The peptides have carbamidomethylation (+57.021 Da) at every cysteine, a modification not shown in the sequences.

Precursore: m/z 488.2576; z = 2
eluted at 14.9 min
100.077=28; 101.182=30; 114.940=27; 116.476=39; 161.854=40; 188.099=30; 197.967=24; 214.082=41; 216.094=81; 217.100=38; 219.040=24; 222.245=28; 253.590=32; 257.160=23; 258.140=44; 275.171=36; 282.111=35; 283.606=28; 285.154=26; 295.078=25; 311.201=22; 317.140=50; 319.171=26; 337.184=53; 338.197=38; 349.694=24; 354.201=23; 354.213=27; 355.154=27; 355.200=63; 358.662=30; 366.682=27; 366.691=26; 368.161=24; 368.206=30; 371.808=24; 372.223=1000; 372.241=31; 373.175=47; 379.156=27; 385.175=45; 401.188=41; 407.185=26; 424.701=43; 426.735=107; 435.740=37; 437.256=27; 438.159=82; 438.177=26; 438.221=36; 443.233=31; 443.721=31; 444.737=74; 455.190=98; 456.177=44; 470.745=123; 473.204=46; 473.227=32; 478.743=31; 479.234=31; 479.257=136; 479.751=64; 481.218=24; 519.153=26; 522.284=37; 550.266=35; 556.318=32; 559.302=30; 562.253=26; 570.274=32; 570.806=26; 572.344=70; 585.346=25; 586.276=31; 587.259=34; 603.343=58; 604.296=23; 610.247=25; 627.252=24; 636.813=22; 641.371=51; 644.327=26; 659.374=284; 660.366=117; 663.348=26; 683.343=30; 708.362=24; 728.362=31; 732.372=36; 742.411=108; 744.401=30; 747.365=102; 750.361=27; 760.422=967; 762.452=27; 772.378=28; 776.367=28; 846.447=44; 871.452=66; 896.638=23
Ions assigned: 216.094 = b_2; 257.160 = y_2-H2O; 258.140 = y_2-NH3; 275.171 = y_2; 317.140 = b_3; 354.213 = y_3-H2O; 355.200 = y_3-NH3; 372.223 = y_3; 435.740 = y_8-H2O++; 444.737 = y_8++; 473.204 = b_5-H2O; 479.257 = p-H2O++; 479.751 = p-NH3++; 572.344 = y_5; 586.276 = b_6-H2O; 587.259 = b_6-NH3; 604.296 = b_6; 641.371 = y_6-H2O; 659.374 = y_6; 683.343 = b_7-H2O; 742.411 = y_7-H2O; 760.422 = y_7; 871.452 = y_8-NH3
Best match: SQTSSIPQK
Estimated confidence: 99%
Theoretical neutral mass: 974.5033 Da
Mass error: -2.7 ppm
Backbone bonds with an ion: 6 of 8
Source protein: Ubiquitin-associated protein 2-like (UBAP2L, Q14157)
Location: 1063-1071
Protein's organism: Homo sapiens
Measured neutral mass: 974.501 Da
Residues the ladder does not order: S5-I6, Q8-K9

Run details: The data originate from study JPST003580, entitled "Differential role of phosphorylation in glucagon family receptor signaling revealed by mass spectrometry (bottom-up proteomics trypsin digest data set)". Taxon: Homo sapiens. The sample: strain: FreeStyle 293-F; material: cells; treatment: biotinylated GCGR agonist; dose: 1 µM; time: 10 min. The digest was prepared with trypsin.